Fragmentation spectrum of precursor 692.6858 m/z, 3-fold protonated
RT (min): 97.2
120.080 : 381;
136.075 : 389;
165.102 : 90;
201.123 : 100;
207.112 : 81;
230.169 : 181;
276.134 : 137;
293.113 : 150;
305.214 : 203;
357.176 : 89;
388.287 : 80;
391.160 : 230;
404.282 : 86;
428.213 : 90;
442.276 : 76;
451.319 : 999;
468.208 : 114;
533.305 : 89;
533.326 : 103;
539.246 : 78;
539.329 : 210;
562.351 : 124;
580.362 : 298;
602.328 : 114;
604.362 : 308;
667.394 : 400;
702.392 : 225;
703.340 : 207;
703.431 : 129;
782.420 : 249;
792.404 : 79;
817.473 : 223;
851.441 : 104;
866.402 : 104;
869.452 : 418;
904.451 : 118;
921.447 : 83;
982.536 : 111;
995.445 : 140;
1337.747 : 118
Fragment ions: 451.319 -> y1; 580.362 -> y2; 667.394 -> y3; 782.420 -> y4; 869.452 -> y5; 982.536 -> y6; 276.134 -> b2; 391.160 -> b3; 703.340 -> b7; 866.402 -> b8; 995.445 -> b9; 562.351 -> y2-H2O; 851.441 -> y5-H2O; 201.123 -> LS internal; 293.113 -> YE internal; 357.176 -> QDL internal; 120.080 -> immonium F; 136.075 -> immonium Y; 305.214 -> intact tag
ID: FQDLGAAYEVLSDSEK(+304.21) (0.99)
Modified residues: a TMTpro tag on K16 | Precursor mass error: -1.3 ppm | Species: Mus musculus | Residues the ladder does not order: F1-Q2, L4-A7

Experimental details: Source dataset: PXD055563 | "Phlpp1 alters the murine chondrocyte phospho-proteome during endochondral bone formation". Species: Mus musculus. Conditions of this sample: material: chondrocytes; extract: total protein (unenriched); fraction: 04. Digestion: trypsin. Analysis was carried out on Orbitrap Fusion Lumos.